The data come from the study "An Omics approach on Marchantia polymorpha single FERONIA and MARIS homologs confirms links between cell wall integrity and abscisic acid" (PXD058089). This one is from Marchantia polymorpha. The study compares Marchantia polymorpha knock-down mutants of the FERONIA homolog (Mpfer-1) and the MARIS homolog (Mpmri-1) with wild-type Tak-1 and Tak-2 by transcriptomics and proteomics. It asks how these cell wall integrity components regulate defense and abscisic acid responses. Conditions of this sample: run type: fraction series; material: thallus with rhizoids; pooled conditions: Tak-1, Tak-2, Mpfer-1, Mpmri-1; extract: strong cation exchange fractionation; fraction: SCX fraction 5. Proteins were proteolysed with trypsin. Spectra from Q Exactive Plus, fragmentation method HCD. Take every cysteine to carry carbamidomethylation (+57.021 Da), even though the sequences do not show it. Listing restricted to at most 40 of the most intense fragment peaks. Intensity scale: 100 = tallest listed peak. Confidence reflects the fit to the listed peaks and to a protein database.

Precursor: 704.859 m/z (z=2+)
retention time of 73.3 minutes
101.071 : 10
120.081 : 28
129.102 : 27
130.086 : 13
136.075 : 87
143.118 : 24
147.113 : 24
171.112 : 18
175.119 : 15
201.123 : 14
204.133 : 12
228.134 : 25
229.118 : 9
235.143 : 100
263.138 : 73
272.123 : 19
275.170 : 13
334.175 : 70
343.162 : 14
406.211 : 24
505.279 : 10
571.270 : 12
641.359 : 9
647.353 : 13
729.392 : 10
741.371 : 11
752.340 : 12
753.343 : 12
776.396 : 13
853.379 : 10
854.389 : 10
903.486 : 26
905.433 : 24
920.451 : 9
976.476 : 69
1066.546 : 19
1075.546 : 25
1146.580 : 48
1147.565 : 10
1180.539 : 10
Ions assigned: 147.11: y(1)+, 204.13: y(2)+, 275.17: y(3)+, 406.21: y(4)+, 505.28: y(5)+, 647.35: y(7)+, 776.40: y(8)+, 905.43: y(9)+, 976.48: y(10)+, 1075.55: y(11)+, 1146.58: y(12)+, 263.14: b(2)+, 334.18: b(3)+, 129.10: y(1)-H2O+, 130.09: y(1)-NH3+, 235.14: a(2)+, 143.12: int VA-CO, 171.11: int VA, 272.12: int EAA, 136.08: imm. Y
Proposed peptide: YVAVAEEAAVMAGK [99%]
PTMs: none; Calculated mass: 1407.7068 Da; Explained intensity: 72%; Neutral mass: 1407.703 Da; Order not shown by the fragments: Y1-V2